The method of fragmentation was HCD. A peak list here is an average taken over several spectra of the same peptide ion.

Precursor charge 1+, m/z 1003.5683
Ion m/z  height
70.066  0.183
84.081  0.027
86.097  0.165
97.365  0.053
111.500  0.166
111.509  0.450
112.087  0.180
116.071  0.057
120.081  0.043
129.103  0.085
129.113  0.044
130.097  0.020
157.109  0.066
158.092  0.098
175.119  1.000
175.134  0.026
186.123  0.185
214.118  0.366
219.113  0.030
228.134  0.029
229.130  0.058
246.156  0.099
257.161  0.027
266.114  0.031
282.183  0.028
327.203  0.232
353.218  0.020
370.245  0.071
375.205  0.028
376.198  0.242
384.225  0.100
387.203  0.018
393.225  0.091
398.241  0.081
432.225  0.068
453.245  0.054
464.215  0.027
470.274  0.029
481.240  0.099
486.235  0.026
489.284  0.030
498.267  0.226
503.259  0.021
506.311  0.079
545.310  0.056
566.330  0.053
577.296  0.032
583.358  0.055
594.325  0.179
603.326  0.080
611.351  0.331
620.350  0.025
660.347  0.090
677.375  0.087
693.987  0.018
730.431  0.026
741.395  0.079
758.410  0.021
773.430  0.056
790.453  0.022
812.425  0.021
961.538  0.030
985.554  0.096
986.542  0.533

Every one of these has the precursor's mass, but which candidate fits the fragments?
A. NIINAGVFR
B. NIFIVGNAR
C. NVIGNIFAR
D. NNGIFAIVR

Candidate C. Ion matches (b and y): 2 for A, 5 for B, 13 for C and 1 for D.

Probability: 99%
Peaks accounted for: 175.119 [y1]; 986.542 [p-NH3]; 214.118 [b2]; 611.351 [b6]; 327.203 [b3]; 498.267 [b5]; 186.123 [a2]; 112.087 [imm(R-NH3)]; 594.325 [b6-NH3]; 86.097 [imm(L/I)]; 384.225 [b4]; 481.240 [b5-NH3]; 246.156 [y2]; 985.554 [p-H2O]; 393.225 [y3]; 660.347 [y6-NH3]; 677.375 [y6]; 398.241 [internal IGNI]; 603.326 [y5-NH3]; 506.311 [y4]; 741.395 [b7-NH3]; 432.225 [internal GNIF]; 157.109 [y1-H2O]; 773.430 [y7-NH3]; 583.358 [a6]; 129.113 [imm(R)]; 120.081 [imm(F)]; 489.284 [y4-NH3]; 219.113 [internal FA]; 470.274 [a5]; 228.134 [internal NI]; 375.205 [internal NIF]; 730.431 [a7]; 620.350 [y5]; 790.453 [y7]; 758.410 [b7]; 812.425 [b8-NH3]